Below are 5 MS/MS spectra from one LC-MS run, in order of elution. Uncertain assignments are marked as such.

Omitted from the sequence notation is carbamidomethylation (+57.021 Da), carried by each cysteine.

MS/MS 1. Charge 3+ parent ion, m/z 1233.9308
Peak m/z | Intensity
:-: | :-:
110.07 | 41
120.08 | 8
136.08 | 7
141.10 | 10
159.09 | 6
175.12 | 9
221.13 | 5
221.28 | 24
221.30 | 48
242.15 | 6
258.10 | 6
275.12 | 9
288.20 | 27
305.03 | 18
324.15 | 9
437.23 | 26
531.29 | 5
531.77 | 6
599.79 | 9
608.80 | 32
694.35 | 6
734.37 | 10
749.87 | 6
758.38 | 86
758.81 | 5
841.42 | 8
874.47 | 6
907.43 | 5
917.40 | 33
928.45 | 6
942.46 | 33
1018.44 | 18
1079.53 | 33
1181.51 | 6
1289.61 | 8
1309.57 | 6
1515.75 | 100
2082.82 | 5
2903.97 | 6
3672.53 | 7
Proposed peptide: LKYPIEHGIITN(+0.98)WDDMEKIWHHTFYNELR (prob. 60%); alternatively LKYPIEHGIITNWDDMEKIWHHTFYNELR picked at isotope +1 (prob. 30%)
The 1 Da shift has two readings: isotope or deamidation.
Fragment assignments (top candidate): y11 (1515.75), y11++ (758.38), immonium H (110.07), y7 (942.46), y8 (1079.53), y9++ (608.80), y2 (288.20), IWH internal (437.23), WH internal (324.15), y9-H2O++ (599.79), y1 (175.12), HH internal (275.12), y6 (841.42), immonium F (120.08), immonium Y (136.08), y5 (694.35), y11-NH3++ (749.87), immonium W (159.09), y4 (531.29)

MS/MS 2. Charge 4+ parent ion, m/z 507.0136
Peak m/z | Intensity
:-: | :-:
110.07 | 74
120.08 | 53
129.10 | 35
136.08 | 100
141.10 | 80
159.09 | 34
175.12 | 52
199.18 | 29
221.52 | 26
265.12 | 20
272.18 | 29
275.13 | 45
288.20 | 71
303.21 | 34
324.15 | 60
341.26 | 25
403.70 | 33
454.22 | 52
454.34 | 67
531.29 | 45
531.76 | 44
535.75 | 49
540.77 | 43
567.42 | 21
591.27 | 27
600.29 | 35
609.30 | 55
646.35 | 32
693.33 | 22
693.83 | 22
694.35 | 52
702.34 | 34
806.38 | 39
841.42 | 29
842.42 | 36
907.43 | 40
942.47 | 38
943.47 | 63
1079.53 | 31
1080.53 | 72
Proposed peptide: KVILLDGSEYTCDVEKR (prob. 99%)
Share of listed intensity explained: 33%
Backbone bonds with an ion: 9 of 16
Protein's organism: Homo sapiens
Fragment assignments: immonium Y (136.08), b4 (454.34), y7++ (454.22), y1 (175.12), y8++ (535.75), y7 (907.43), y6 (806.38), y2 (303.21), y6++ (403.70), y5 (646.35), y9-H2O++ (591.27), b3 (341.26), b5 (567.42)

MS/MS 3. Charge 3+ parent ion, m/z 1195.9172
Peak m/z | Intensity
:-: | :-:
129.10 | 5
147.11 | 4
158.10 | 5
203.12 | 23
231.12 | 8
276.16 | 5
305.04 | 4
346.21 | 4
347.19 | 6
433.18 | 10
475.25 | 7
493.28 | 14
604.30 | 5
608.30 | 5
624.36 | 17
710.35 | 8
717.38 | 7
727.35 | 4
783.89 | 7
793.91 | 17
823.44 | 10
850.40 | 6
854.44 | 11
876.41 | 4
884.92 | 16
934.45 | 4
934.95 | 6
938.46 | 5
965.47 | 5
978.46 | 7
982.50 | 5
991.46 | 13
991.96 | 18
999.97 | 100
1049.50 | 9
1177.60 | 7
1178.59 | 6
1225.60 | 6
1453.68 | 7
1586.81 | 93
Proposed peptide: RLSNRPAFM(+15.99)PSEGKMVSDINNGWQHLEQAEK (prob. 55%); alternatively RLSNRPAFMPSEGKM(+15.99)VSDINNGWQHLEQAEK (prob. 30%)
Too few site-determining ions to place the modification firmly.
Protein's organism: Homo sapiens
Fragment assignments (top candidate): y17++ (999.97), MV-CO internal (203.12), y17-NH3++ isotope (991.96), y15++ (884.92), y17-NH3++ (991.46), y7 (854.44), MVSD internal (433.18), MV internal (231.12), y12 (1453.68), y13++ (783.89), y4 (475.25), y6 (717.38), y10 (1225.60), y16++ isotope (934.95), y3 (347.19), y5 (604.30), y1-H2O (129.10), y2 (276.16), y8 (982.50), y8-NH3 (965.47), y16++ (934.45), y15-NH3++ (876.41), y12++ (727.35), y1 (147.11)

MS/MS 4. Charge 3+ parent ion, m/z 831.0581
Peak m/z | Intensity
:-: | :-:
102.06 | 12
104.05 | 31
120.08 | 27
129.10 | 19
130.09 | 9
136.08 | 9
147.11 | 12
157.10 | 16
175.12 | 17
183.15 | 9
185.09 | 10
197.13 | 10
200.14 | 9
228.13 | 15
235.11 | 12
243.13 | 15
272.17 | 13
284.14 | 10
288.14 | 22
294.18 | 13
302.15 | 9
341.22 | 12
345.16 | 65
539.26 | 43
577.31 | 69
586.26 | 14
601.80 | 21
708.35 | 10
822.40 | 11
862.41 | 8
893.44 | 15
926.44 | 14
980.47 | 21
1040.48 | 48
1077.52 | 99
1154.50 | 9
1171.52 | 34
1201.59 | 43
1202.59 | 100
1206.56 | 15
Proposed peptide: VPISGWNGDNMLEPSANMPWFK picked at isotope +1 (prob. 90%)
Share of listed intensity explained: 60%
Backbone bonds with an ion: 13 of 21
Fragment assignments: y9 (1077.52), y4 (577.31), b10 (1040.48), y9++ (539.26), b11 (1171.52), immonium M (104.05), immonium F (120.08), y8 (980.47), y1-H2O (129.10), PS-CO internal (157.10), y10 (1206.56), LE internal (243.13), y7 (893.44), b9 (926.44), y2 (294.18), immonium E (102.06), y1 (147.11), y6 (822.40), b2 (197.13), PS internal (185.09), y5 (708.35), PW internal (284.14), y1-NH3 (130.09), b11-NH3 (1154.50)

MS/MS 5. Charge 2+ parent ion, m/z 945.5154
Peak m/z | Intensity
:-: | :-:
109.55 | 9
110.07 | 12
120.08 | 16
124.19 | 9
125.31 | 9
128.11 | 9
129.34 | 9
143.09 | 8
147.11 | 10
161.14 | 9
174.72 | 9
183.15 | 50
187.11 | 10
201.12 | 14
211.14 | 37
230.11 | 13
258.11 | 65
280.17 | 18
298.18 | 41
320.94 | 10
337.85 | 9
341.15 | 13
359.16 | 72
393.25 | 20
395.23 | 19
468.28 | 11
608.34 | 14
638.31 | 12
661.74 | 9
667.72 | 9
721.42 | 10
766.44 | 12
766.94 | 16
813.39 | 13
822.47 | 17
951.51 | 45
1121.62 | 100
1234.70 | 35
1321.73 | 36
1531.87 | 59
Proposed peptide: (+43.01)-DVTPLSLGIETLGGVFTK (prob. 99%)
Share of listed intensity explained: 82%
Backbone bonds with an ion: 11 of 17
Protein's organism: Homo sapiens
Fragment assignments: y11 (1121.62), b3 (359.16), b2 (258.11), y15 (1531.87), PL-CO internal (183.15), y9 (951.51), VTP internal (298.18), PL internal (211.14), y13 (1321.73), y12 (1234.70), y3 (395.23), VTP-H2O internal (280.17), y8 (822.47), immonium F (120.08), y15++ isotope (766.94), y6 (608.34), VT internal (201.12), b3-H2O (341.15), a2 (230.11), b6-H2O (638.31), y15++ (766.44), PLSLG internal (468.28), y1 (147.11), y7 (721.42)

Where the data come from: The sample was obtained from Homo sapiens. Sample conditions: material: kidney tissue; method: LC-MS/MS, Q Exactive HF. The spectra were recorded with HCD fragmentation.